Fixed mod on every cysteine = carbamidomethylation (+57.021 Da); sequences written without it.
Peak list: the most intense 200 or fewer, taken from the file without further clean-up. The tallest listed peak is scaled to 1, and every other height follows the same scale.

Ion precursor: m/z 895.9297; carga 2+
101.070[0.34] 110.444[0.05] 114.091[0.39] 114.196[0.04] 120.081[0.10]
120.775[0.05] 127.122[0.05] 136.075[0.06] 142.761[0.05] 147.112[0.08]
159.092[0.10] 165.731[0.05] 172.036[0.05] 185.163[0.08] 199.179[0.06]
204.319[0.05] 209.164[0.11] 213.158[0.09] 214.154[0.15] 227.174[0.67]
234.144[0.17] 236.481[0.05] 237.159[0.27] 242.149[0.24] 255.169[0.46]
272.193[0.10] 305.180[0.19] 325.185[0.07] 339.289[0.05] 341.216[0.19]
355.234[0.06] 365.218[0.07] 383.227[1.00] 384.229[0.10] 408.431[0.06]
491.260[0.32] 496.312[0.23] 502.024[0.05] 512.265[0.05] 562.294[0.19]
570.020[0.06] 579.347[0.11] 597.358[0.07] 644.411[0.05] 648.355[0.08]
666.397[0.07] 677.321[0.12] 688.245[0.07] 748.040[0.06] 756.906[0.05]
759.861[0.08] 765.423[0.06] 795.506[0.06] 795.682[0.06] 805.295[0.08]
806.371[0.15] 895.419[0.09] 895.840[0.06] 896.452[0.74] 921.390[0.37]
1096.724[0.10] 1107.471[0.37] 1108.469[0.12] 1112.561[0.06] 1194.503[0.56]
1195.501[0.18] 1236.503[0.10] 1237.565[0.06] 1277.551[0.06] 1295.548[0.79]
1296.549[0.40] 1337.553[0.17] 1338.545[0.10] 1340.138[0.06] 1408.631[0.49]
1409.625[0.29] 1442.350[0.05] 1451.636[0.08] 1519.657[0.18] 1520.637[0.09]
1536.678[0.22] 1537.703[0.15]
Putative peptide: [+42.0106]-VLQLTSWDEDAWASK [almost certain]
Mods: acetylation on the N-terminus | Calculated monoisotopic mass: 1789.8523 Da | Mass error: -4.1 ppm | Matched intensity: 69% | Protein: Vinculin (VCL, P18206) | Residues: 247-261 | Species: Homo sapiens | Neutral mass: 1789.845 Da | Stretches of unproven order: V1-L2
Peak annotations: 147.11 y1 +K; 234.14 y2 +S; 305.18 y3 +A; 491.26 y4 +W; 562.29 y5 +A; 677.32 y6 +D; 806.37 y7 +E; 921.39 y8 +D; 1107.47 y9 +W; 1194.50 y10 +S; 1295.55 y11 +T; 1408.63 y12 +L; 1536.68 y13 +Q; 255.17 b2 +[+42.0106]-VL; 383.23 b3 +Q; 496.31 b4 +L; 597.36 b5 +T; 1519.66 y13-NH3; 237.16 b2-H2O; 365.22 b3-H2O; 579.35 b5-H2O; 114.09 a1; 227.17 a2; 355.23 a3; 214.15 int(LQ-CO); 242.15 int(LQ); 101.07 Q immonium; 159.09 W immonium; 384.23 b3 13C; 1108.47 y9 13C; 1195.50 y10 13C; 1296.55 y11 13C; 1409.63 y12 13C

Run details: The sample analysed here came from Homo sapiens. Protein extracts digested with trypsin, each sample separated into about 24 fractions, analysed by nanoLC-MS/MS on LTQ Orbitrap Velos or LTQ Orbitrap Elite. Digestion was done with trypsin. Method used for fragmentation: HCD.